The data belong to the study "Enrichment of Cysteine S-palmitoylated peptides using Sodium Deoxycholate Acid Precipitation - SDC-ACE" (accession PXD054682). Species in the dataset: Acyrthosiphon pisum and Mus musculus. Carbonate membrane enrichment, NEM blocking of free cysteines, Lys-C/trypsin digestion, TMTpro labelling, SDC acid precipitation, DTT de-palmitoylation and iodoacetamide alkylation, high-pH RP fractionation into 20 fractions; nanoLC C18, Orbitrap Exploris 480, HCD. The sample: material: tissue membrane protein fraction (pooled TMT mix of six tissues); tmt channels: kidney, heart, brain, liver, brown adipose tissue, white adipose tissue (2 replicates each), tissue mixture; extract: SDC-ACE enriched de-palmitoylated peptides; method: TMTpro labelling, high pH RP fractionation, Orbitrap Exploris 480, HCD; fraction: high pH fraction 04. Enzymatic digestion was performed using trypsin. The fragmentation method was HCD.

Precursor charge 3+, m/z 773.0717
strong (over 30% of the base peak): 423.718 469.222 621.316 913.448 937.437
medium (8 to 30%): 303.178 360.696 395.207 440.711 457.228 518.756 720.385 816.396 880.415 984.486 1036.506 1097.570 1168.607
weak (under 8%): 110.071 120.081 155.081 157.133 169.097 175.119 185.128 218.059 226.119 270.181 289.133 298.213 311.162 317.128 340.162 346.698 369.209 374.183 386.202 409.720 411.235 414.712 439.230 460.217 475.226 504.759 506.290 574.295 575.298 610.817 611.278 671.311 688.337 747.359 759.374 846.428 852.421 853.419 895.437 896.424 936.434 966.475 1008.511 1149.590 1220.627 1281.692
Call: (tmtpro)-GSGDVC(cam)GVLALAPGANVGDGAR
ID confidence: high
Also possible: none
Error: +5.0 ppm
Matched intensity: 73%
Bonds covered: 17 of 21
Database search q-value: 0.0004
Source protein: Probable N-acetyltransferase 14 (Nat14, Q8BVG8)
Fragment assignments: 155.081 internal-PG, 157.133 internal-LA-CO, 169.097 internal-AP, 175.119 y1, 185.128 internal-LA, 218.059 internal-C(cam)G, 226.119 internal-APG, 270.181 internal-GVL, 298.213 internal-LAL, 303.178 y3, 317.128 internal-VC(cam)G, 340.162 internal-PGAN, 439.230 internal-PGANV, 457.228 y10++, 475.226 y5, 506.290 b3, 574.295 y6, 621.316 b4, 671.311 y7-NH3, 688.337 y7, 720.385 b5, 759.374 y8, 816.396 y9, 852.421 a6, 880.415 b6, 895.437 y10-H2O, 896.424 y10-NH3, 913.448 y10, 937.437 b7, 966.475 y11-H2O, 984.486 y11, 1008.511 a8, 1036.506 b8, 1097.570 y12, 1149.590 b9, 1168.607 y13, 1220.627 b10, 1281.692 y14